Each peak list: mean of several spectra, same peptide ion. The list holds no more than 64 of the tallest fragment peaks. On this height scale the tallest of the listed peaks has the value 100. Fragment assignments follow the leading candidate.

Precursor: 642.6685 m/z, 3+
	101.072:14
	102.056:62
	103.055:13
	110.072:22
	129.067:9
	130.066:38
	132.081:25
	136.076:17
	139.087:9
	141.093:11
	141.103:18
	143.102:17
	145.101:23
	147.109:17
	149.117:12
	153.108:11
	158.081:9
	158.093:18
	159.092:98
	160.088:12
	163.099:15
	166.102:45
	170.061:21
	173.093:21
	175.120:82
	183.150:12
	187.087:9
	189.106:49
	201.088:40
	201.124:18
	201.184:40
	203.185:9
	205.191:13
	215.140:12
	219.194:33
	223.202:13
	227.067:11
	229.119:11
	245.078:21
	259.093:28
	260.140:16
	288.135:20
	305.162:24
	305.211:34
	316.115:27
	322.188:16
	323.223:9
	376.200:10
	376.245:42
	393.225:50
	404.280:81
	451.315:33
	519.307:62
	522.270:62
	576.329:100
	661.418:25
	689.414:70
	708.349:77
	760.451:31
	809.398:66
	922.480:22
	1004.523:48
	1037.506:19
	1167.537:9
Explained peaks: y1 175.120 | y2 322.188 | y3 393.225 | y4 522.270 | y5 708.349 | y6 809.398 | y7 922.480 | y8 1037.506 | b1 404.280 | b2 519.307 | b3 576.329 | b4 689.414 | b5 760.451 | b7 1004.523 | y1-NH3 158.093 | y2-NH3 305.162 | y3-NH3 376.200 | a4 661.418 | int. AE-CO 173.093 | int. AE 201.088 | int. DL-CO 201.124 | int. LT 215.140 | int. ED-H2O 227.067 | int. DL 229.119 | int. ED 245.078 | int. TW-CO 260.140 | int. TW 288.135 | int. AED 316.115 | imm(E) 102.056 | imm(W) 159.092 | intact tag 305.211
Candidates, best first:
  (+304.21)-VN(+0.98)GIAEDLTWEAFR (prob. 0.99)
Theoretical neutral mass: 1924.9837 Da
Explained intensity: 66%
Bonds covered: 13 of 13
Protein's organism: Escherichia coli

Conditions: The sample was taken from Escherichia coli. Fragmentation was carried out by HCD.